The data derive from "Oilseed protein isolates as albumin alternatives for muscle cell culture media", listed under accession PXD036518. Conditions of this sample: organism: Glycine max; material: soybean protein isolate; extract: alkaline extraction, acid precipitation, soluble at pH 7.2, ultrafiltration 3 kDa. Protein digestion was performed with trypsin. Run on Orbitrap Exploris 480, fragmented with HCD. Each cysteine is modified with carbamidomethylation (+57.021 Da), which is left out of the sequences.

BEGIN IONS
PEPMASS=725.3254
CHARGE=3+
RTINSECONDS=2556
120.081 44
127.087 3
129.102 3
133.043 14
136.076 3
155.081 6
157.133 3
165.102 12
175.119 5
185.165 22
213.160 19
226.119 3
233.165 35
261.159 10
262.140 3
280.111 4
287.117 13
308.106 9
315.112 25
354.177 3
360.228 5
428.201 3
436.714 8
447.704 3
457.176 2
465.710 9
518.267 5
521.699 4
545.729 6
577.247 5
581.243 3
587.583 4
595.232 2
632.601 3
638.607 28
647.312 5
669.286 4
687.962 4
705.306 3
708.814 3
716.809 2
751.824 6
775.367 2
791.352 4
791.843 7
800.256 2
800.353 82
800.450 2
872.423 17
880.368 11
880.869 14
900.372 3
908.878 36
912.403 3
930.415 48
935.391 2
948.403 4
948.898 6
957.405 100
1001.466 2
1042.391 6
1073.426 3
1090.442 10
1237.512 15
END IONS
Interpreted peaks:
175.119,y1
518.267,y4
647.312,y5
775.367,y6
872.423,y7
436.714,y7++
751.824,y12++
800.353,y13++
880.368,y14++
908.878,y15++
957.405,y16++
638.607,y16+++
261.159,b2
428.201,y7-NH3++
791.352,y13-H2O++
791.843,y13-NH3++
900.372,y15-NH3++
948.403,y16-H2O++
948.898,y16-NH3++
233.165,a2
127.087,internal PG-CO
155.081,internal PG
226.119,internal PQ
315.112,internal PGC
120.081,immonium F
133.043,immonium C(cam)
136.076,immonium Y
880.869,y14++ isotope
Leading candidate: IFPGCPSTYQEPQESQQR with a sodium ion in place of a proton (+21.982 Da) (unlocalised)
Conf.: fairly high, 90%
Competing matches: none close
Taxon: Glycine max; Measured neutral mass: 2172.954 Da